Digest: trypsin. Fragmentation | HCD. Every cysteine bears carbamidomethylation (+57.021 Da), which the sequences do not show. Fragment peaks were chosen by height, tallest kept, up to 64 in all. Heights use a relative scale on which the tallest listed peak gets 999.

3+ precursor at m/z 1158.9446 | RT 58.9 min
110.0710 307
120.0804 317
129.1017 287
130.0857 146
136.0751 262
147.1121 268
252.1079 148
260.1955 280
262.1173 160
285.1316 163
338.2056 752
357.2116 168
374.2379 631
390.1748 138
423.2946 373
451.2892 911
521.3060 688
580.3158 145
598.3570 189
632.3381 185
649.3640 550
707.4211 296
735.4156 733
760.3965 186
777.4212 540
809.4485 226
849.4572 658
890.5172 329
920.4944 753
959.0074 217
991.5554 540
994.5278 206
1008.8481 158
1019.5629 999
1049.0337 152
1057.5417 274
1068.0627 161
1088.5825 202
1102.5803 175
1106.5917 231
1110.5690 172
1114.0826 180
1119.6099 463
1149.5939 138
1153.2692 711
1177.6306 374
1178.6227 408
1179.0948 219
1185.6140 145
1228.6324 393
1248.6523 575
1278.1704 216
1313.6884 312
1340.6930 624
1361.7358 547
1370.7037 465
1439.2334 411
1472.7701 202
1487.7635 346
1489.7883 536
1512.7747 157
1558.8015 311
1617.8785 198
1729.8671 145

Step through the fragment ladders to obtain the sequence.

The precursor ion at m/z 1158.9446 carries charge 3+, so its neutral mass is 3473.812 Da.

The y ions, taken from the C-terminus, build up from water plus a proton (19.018):
y1 147.1121: +128.0943 = K
y2 260.1955: +113.0834 = L/I
y3 374.2379: +114.0424 = N
y4 521.3060: +147.0681 = F
y5 649.3640: +128.0580 = Q
y6 777.4212: +128.0572 = Q
y8 991.5554: +214.1342 = a gap, perhaps L/I + T
y9 1119.6099: +128.0545 = Q
y10 1248.6523: +129.0424 = E
y11 1361.7358: +113.0835 = L/I
y12 1489.7883: +128.0525 = Q
y13 1617.8785: +128.0902 = K
The gap from the last y ion to the whole peptide (MH+) is 1856.94, which corresponds to a stretch of undetermined residues

b ions, from the N-terminus, starting at a proton (1.007):
b ion 338.2056: +337.1983 = a stretch of undetermined residues
b ion 451.2892: +113.0836 = L/I
b ion 598.3570: +147.0678 = F
b ion 735.4156: +137.0586 = H
b ion 849.4572: +114.0416 = N
b ion 920.4944: +71.0372 = A
b ion 1019.5629: +99.0685 = V
b ion 1106.5917: +87.0288 = S
b ion 1177.6306: +71.0389 = A
b ion 1340.6930: +163.0624 = Y
b ion 1487.7635: +147.0705 = F
b ion 1558.8015: +71.0380 = A
b ion 1729.8671: +171.0656 = a gap, perhaps G + N

Joining the ladders at b 1729.8671 and y 1617.8785: 128.08 = Q

What the steps support is <gap 337.1983>LFHNAVSAYFA<gap 171.0656>QKQLEQ<gap 214.1342>QQFNLK; they leave the rest open. L stands for leucine or isoleucine, which have the same mass.

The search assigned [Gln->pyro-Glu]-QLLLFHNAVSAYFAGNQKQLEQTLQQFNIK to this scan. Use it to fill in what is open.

337.1983: [Gln->pyro-Glu]-QLL, 337.200 by calculation
171.0656: GN, 171.064 by calculation
214.1342: TL, 214.132 by calculation
Calculated mass 3473.810 Da; observed 3473.812 Da.

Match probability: 0.99
Explained peaks:
mz,ion
147.1121,y1
260.1955,y2
374.2379,y3
521.3060,y4
649.3640,y5
777.4212,y6
991.5554,y8
1119.6099,y9
1248.6523,y10
1361.7358,y11
1489.7883,y12
1617.8785,y13
809.4485,y13^2
959.0074,y16^2
994.5278,y17^2
1068.0627,y18^2
1149.5939,y19^2
1228.6324,y21^2
1278.1704,y22^2
1313.6884,y23^2
1370.7037,y24^2
1439.2334,y25^2
1512.7747,y26^2
338.2056,b3
451.2892,b4
598.3570,b5
735.4156,b6
849.4572,b7
920.4944,b8
1019.5629,b9
1106.5917,b10
1177.6306,b11
1340.6930,b12
1487.7635,b13
1558.8015,b14
1729.8671,b16
1057.5417,b19^2
1114.0826,b20^2
129.1017,y1-18
130.0857,y1-17
357.2116,y3-17
632.3381,y5-17
760.3965,y6-17
1102.5803,y9-17
1472.7701,y12-17
1088.5825,b10-18
580.3158,b11-18^2
1049.0337,b19-17^2
423.2946,a4
707.4211,a6
1153.2692,prec-17^3
252.1079,int. HN
262.1173,int. FN
285.1316,int. FH
390.1748,int. QFN
110.0710,Imm-H
120.0804,Imm-F
136.0751,Imm-Y